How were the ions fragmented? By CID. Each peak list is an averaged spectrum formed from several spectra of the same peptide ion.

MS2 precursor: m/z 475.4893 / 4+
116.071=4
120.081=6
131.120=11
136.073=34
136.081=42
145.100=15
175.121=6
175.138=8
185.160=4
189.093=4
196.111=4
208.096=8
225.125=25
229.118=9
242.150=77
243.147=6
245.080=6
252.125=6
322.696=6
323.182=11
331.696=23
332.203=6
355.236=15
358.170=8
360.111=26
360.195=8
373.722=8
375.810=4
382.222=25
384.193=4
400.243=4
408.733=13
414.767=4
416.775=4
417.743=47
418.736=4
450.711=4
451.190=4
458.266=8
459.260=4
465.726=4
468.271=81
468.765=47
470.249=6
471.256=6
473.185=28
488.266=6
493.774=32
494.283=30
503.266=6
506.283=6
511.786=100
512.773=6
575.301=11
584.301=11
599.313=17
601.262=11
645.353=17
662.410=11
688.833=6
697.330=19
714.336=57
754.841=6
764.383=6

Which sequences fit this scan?
1. LQIDEDYSTATPPHRR	0.99

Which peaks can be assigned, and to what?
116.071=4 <n/a>
120.081=6 <n/a>
131.120=11 <n/a>
136.073=34 <n/a>
136.081=42 <n/a>
145.100=15 <n/a>
175.121=6 <y1>
175.138=8 <n/a>
185.160=4 <n/a>
189.093=4 <int ST>
196.111=4 <n/a>
208.096=8 <n/a>
225.125=25 <b2-NH3>
229.118=9 <int ID>
242.150=77 <b2>
243.147=6 <n/a>
245.080=6 <int DE>
252.125=6 <n/a>
322.696=6 <n/a>
323.182=11 <y5-NH3++>
331.696=23 <y5++>
332.203=6 <y5++ M+1>
355.236=15 <b3>
358.170=8 <n/a>
360.111=26 <int DED>
360.195=8 <n/a>
373.722=8 <y6-NH3++>
375.810=4 <n/a>
382.222=25 <y6++>
384.193=4 <n/a>
400.243=4 <n/a>
408.733=13 <y7-H2O++>
414.767=4 <n/a>
416.775=4 <n/a>
417.743=47 <y7++>
418.736=4 <n/a>
450.711=4 <n/a>
451.190=4 <n/a>
458.266=8 <n/a>
459.260=4 <y8-H2O++>
465.726=4 <n/a>
468.271=81 <y3>
468.765=47 <n/a>
470.249=6 <b4>
471.256=6 <n/a>
473.185=28 <int IDED>
488.266=6 <n/a>
493.774=32 <n/a>
494.283=30 <n/a>
503.266=6 <y9-NH3++>
506.283=6 <n/a>
511.786=100 <y9++>
512.773=6 <n/a>
575.301=11 <n/a>
584.301=11 <y10-H2O++>
599.313=17 <b5>
601.262=11 <n/a>
645.353=17 <y5-NH3>
662.410=11 <y5>
688.833=6 <n/a>
697.330=19 <b6-NH3>
714.336=57 <b6>
754.841=6 <n/a>
764.383=6 <n/a>

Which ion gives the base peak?
The ion y9++ gives the peak at m/z 511.786; it corresponds to the last 9 residues (STATPPHRR), charge 2+.

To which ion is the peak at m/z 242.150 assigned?
m/z 242.150 is identified as b2, representing the first 2 residues (LQ), charge 1+.

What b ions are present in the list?
b2, b3, b4, b5 and b6.